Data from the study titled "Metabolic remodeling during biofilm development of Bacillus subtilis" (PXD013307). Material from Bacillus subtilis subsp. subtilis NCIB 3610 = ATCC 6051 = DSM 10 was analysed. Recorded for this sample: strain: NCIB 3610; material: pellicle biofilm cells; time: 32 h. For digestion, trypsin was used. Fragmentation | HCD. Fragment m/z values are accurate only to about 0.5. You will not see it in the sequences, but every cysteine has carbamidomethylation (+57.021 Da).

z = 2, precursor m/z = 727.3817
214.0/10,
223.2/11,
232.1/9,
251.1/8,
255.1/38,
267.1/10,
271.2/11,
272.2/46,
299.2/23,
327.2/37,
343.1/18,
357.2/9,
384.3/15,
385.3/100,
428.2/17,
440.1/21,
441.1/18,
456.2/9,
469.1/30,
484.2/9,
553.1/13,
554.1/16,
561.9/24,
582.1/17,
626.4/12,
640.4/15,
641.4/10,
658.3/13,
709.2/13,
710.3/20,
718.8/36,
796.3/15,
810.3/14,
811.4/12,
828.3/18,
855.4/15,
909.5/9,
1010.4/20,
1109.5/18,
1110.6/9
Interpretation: MAEHIVDLVRDR (99%)
Source protein: Aerobic glycerol-3-phosphate dehydrogenase (glpD, P18158)
Organism: Bacillus subtilis
Neutral mass: 1452.749 Da
Assignments:
214.0/10 (?),
223.2/11 (?),
232.1/9 (?),
251.1/8 (?),
255.1/38 (?),
267.1/10 (?),
271.2/11 (?),
272.2/46 (?),
299.2/23 (?),
327.2/37 (?),
343.1/18 (?),
357.2/9 (?),
384.3/15 (?),
385.3/100 (?),
428.2/17 (?),
440.1/21 (?),
441.1/18 (?),
456.2/9 (?),
469.1/30 (b4),
484.2/9 (?),
553.1/13 (?),
554.1/16 (a5),
561.9/24 (y9²⁺),
582.1/17 (b5),
626.4/12 (y10²⁺),
640.4/15 (y5-H2O or b11²⁺),
641.4/10 (?),
658.3/13 (y5),
709.2/13 (?),
710.3/20 (?),
718.8/36 (parent-H2O²⁺),
796.3/15 (b7),
810.3/14 (?),
811.4/12 (?),
828.3/18 (?),
855.4/15 (y7-NH3),
909.5/9 (b8),
1010.4/20 (?),
1109.5/18 (?),
1110.6/9 (?)